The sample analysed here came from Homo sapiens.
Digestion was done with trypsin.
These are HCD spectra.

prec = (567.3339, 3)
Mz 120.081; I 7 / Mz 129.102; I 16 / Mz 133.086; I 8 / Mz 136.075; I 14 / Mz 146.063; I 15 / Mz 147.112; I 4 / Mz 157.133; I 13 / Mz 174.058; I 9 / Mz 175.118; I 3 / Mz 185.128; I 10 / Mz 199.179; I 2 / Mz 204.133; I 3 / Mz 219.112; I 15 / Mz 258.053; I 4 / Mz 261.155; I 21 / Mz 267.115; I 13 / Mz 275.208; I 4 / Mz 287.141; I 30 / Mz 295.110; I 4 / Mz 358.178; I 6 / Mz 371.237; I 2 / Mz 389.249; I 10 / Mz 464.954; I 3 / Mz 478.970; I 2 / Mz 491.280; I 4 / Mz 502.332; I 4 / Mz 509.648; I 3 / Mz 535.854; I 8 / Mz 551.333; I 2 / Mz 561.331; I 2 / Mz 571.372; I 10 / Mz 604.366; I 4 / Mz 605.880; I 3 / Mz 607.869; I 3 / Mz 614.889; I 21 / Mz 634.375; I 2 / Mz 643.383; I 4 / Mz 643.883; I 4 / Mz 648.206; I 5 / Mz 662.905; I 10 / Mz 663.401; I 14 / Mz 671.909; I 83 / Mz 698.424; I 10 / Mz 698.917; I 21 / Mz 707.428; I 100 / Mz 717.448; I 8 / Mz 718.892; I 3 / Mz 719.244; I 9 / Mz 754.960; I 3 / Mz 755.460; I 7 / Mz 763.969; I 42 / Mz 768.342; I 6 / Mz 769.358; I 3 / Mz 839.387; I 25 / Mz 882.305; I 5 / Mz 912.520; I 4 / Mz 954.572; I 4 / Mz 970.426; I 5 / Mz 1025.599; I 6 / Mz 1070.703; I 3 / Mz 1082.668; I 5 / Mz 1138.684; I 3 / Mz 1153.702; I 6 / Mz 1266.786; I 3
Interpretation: [Acetyl]-MLANSASVRILIKGGK, 99%
Modified residues: acetylation on the N-terminus
Chemical formula: C74H134N22O21S
Calculated monoisotopic mass: 1698.9815 Da
Matched intensity: 71%
Species: Homo sapiens
Ions assigned: 129.102 y1-H2O, 146.063 a1, 147.112 y1, 157.133 internal-LA-CO, 174.058 b1, 185.128 internal-LA, 204.133 y2, 261.155 y3, 287.141 b2, 358.178 b3, 371.237 y4-H2O, 389.249 y4, 502.332 y5, 509.648 y15(3+), 535.854 y10(2+), 561.331 parent-H2O(3+), 571.372 y11(2+), 605.880 y12-H2O(2+), 614.889 y12(2+), 662.905 y13-H2O(2+), 663.401 y13-NH3(2+), 671.909 y13(2+), 698.424 y14-H2O(2+), 698.917 y14-NH3(2+), 707.428 y14(2+), 754.960 y15-H2O(2+), 755.460 y15-NH3(2+), 763.969 y15(2+), 1070.703 y10